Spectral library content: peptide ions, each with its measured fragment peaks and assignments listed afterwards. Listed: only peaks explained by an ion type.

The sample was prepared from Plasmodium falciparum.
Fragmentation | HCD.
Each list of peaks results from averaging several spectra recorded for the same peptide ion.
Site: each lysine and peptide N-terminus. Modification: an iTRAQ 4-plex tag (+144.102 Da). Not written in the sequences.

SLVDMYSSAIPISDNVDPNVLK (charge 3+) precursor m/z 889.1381
<pre>
• Mz 714.463; I 100; annotation y(5)
• Mz 559.321; I 74; annotation b(4)
• Mz 690.361; I 57; annotation b(5)
• Mz 291.215; I 46; annotation y(1)
• Mz 404.299; I 33; annotation y(2)
• Mz 136.076; I 27; annotation Y immonium
• Mz 829.491; I 22; annotation y(6)
• Mz 853.423; I 17; annotation b(6)
• Mz 1080.513; I 13; annotation b(9)-H2O
• Mz 503.368; I 10; annotation y(3)
• Mz 626.314; I 10; annotation int PISDNV
• Mz 1009.479; I 10; annotation b(8)-H2O
• Mz 413.202; I 10; annotation int PISD
• Mz 444.294; I 10; annotation b(3)
• Mz 145.109; I 9; annotation intact tag
• Mz 183.149; I 9; annotation int IP-CO
• Mz 727.900; I 8; annotation y(12)++
• Mz 922.443; I 7; annotation b(7)-H2O
• Mz 527.245; I 6; annotation int PISDN
• Mz 212.103; I 6; annotation int PN
• Mz 617.409; I 6; annotation y(4)
• Mz 940.455; I 6; annotation b(7)
• Mz 416.299; I 5; annotation a(3)
• Mz 211.144; I 5; annotation int IP
• Mz 345.226; I 5; annotation b(2)
• Mz 928.556; I 4; annotation y(7)
</pre>
Est. probability: 99%

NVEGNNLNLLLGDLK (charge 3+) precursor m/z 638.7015
<pre>
• Mz 404.300; I 100; annotation y(2)
• Mz 576.349; I 87; annotation y(4)
• Mz 772.372; I 80; annotation b(6)
• Mz 689.433; I 68; annotation y(5)
• Mz 291.215; I 66; annotation y(1)
• Mz 999.500; I 46; annotation b(8)
• Mz 487.264; I 29; annotation b(3)
• Mz 885.457; I 27; annotation b(7)
• Mz 802.516; I 25; annotation y(6)
• Mz 658.328; I 24; annotation b(5)
• Mz 145.109; I 23; annotation intact tag
• Mz 1112.583; I 22; annotation b(9)
• Mz 358.222; I 16; annotation b(2)
• Mz 519.329; I 15; annotation y(3)
• Mz 228.135; I 15; annotation int NL
• Mz 200.140; I 11; annotation int NL-CO
• Mz 259.152; I 10; annotation b(1)
• Mz 201.124; I 10; annotation int VE-CO
• Mz 199.181; I 9; annotation int LL-CO
• Mz 227.176; I 8; annotation int LL
• Mz 286.141; I 8; annotation int VEG
• Mz 755.345; I 8; annotation b(6)-NH3
• Mz 1029.646; I 7; annotation y(8)
• Mz 544.285; I 7; annotation b(4)
• Mz 982.470; I 7; annotation b(8)-NH3
• Mz 229.119; I 7; annotation int VE
• Mz 744.378; I 7; annotation a(6)
</pre>
Est. probability: 99%

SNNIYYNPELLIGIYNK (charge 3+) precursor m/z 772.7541
<pre>
• Mz 738.432; I 100; annotation y(5)
• Mz 136.076; I 99; annotation Y immonium
• Mz 1013.486; I 94; annotation b(7)
• Mz 291.216; I 93; annotation y(1)
• Mz 573.314; I 91; annotation b(4)
• Mz 227.104; I 87; annotation int PE
• Mz 145.109; I 73; annotation intact tag
• Mz 736.378; I 72; annotation b(5)
• Mz 568.324; I 71; annotation y(3)
• Mz 405.260; I 59; annotation y(2)
• Mz 899.443; I 44; annotation b(6)
• Mz 460.229; I 42; annotation b(3)
• Mz 851.516; I 34; annotation y(6)
• Mz 340.188; I 31; annotation int PEL
• Mz 199.109; I 31; annotation int PE-CO
• Mz 212.104; I 30; annotation int NP
• Mz 278.115; I 24; annotation int YN
• Mz 681.409; I 23; annotation y(4)
• Mz 545.319; I 19; annotation a(4)
• Mz 1239.583; I 15; annotation b(9)
• Mz 199.181; I 13; annotation int LL-CO
• Mz 964.600; I 12; annotation y(7)
• Mz 341.147; I 11; annotation int NPE
• Mz 388.234; I 11; annotation y(2)-NH3
• Mz 228.135; I 11; annotation int NI
• Mz 227.176; I 10; annotation int LL
• Mz 102.055; I 10; annotation E immonium
</pre>
Est. probability: 99%

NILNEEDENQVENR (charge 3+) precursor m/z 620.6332
<pre>
• Mz 517.271; I 100; annotation y(4)
• Mz 418.203; I 89; annotation y(3)
• Mz 485.318; I 86; annotation b(3)
• Mz 728.403; I 67; annotation b(5)
• Mz 599.361; I 63; annotation b(4)
• Mz 759.370; I 57; annotation y(6)
• Mz 102.055; I 50; annotation E immonium
• Mz 972.474; I 48; annotation b(7)
• Mz 645.330; I 40; annotation y(5)
• Mz 289.160; I 39; annotation y(2)
• Mz 1003.435; I 36; annotation y(8)
</pre>
Est. probability: 99%